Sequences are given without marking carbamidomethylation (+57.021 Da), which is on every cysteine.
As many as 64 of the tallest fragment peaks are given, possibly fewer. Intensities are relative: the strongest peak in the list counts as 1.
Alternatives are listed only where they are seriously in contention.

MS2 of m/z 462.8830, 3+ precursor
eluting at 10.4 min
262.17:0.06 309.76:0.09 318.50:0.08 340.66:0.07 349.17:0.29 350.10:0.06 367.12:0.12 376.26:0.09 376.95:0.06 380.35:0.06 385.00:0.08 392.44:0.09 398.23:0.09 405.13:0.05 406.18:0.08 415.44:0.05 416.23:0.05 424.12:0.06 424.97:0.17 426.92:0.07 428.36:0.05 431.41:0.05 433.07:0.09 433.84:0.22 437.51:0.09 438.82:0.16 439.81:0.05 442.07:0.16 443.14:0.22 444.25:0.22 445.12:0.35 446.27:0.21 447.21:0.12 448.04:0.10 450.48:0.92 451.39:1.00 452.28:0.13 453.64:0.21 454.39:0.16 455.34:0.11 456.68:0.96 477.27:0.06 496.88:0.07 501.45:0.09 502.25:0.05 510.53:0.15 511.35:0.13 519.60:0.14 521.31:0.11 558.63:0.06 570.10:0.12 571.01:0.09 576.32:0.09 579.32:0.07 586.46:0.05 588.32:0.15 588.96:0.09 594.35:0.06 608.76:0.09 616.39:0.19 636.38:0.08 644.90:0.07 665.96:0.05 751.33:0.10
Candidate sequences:
* TQHPTDAN(deam)ATSSR (98%)
Modifications: deamidation on N8
Chemical formula: C54H87N19O24
Theoretical neutral mass: 1385.6171 Da
Residues whose order the peaks leave open: T1-Q2, P4-D6, S12-R13
Matched peaks: 262.17 [y2] | 349.17 [y3] | 450.48 [y4] | 521.31 [y5] | 636.38 [y6] | 579.32 [y11^2] | 367.12 [b3] | 340.66 [b6^2] | 751.33 [b7] | 376.26 [b7^2] | 433.84 [b8^2]

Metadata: The sample: run type: standard; material: synthetic tryptic peptide pool. Spectra were acquired by CID fragmentation; the instrument was Orbitrap Fusion ETD. Fragments were measured at unit resolution, so match them within 0.5 m/z. These are synthetic peptides, not a digest.